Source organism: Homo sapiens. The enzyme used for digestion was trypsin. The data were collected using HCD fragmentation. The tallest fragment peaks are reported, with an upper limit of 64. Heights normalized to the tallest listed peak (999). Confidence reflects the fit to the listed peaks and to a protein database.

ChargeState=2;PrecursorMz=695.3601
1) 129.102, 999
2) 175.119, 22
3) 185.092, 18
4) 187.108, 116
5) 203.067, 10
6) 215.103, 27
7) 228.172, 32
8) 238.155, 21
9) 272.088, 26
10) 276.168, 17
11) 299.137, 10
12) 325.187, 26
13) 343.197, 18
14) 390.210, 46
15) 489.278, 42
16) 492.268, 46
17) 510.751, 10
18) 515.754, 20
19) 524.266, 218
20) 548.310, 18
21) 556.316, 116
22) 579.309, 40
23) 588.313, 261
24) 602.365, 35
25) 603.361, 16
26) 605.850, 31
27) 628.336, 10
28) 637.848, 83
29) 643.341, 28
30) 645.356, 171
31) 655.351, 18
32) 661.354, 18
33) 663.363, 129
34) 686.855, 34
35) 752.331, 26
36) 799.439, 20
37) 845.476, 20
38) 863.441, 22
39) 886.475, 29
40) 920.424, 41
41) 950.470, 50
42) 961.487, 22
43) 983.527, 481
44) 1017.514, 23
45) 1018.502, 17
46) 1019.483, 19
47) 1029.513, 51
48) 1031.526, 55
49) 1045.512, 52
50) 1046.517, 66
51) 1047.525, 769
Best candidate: DVKPSNM(ox)LVNTR (99%)
Chemical formula: C57H100N18O20S
Calculated mass: 1388.7082 Da
Cleavages seen: 10 of 11
From protein: Dual specificity mitogen-activated protein kinase kinase 5 (MAP2K5, Q13163)
Observed mass: 1388.706 Da
Residues the ladder does not order: N6-M7
Peak labels: 175.12 -> y1, 276.17 -> y2, 390.21 -> y3, 489.28 -> y4, 602.37 -> y5, 863.44 -> y7, 950.47 -> y8, 1047.53 -> y9, 524.27 -> y9++, 588.31 -> y10++, 637.85 -> y11++, 215.10 -> b2, 343.20 -> b3, 799.44 -> y7-CH4SO, 886.48 -> y8-CH4SO, 983.53 -> y9-CH4SO, 1029.51 -> y9-H2O, 492.27 -> y9-CH4SO++, 515.75 -> y9-NH3++, 556.32 -> y10-CH4SO++, 579.31 -> y10-H2O++, 605.85 -> y11-CH4SO++, 325.19 -> b3-H2O, 187.11 -> a2, 663.36 -> prec-CH4SO++, 686.86 -> prec-NH3++, 185.09 -> internal PS, 228.17 -> internal VK, 299.14 -> internal PSN